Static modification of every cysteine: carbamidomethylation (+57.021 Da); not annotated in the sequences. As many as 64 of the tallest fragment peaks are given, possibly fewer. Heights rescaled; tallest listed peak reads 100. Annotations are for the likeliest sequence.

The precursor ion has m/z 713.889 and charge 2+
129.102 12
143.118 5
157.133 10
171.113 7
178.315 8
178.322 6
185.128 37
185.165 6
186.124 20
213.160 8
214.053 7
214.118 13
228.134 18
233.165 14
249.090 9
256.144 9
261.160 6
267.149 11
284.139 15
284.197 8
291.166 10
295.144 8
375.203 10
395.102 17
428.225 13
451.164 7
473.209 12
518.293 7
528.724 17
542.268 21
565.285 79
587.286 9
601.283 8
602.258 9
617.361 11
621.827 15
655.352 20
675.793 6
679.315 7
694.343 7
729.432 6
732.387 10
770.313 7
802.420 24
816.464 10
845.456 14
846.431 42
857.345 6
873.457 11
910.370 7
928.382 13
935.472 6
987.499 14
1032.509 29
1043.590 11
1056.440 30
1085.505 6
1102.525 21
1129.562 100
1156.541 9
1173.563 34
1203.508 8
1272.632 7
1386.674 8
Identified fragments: a2 157.133; b2 185.128; y4 518.293; y9^2 565.285; y5 617.361; y10^2 621.827; y6 732.387; y7 846.431; y8 1032.509; y9 1129.562
Proposed sequence: IALPWNDVETLR
Match confidence: almost certain, 99%
Modifications: none
Chemical formula: C65H103N17O19
Calculated monoisotopic mass: 1425.7616 Da
Intensity explained: 35%
Measured neutral mass: 1425.763 Da
Stretches of unproven order: I1-A2, E9-R12
Looks chimeric with: TM[+15.9949]EPHSASAQFFINVADNAFLNHSGK, charge 4, m/z 713.09; its peaks: b2 249.090; y3 291.166; y4 428.225; y5 542.268; y6 655.352; b7 770.313; y7 802.420; b8 857.345; y8 873.457; b9 928.382; y9 987.499; b10 1056.440; y10 1102.525; y11 1173.563; b11 1203.508; y12 1272.632; y13 1386.674

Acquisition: Conditions of this sample: organism: Homo sapiens; method: Orbitrap Fusion Lumos, trypsin digest, EThcD. The sample was digested using trypsin. Precursors were fragmented using HCD.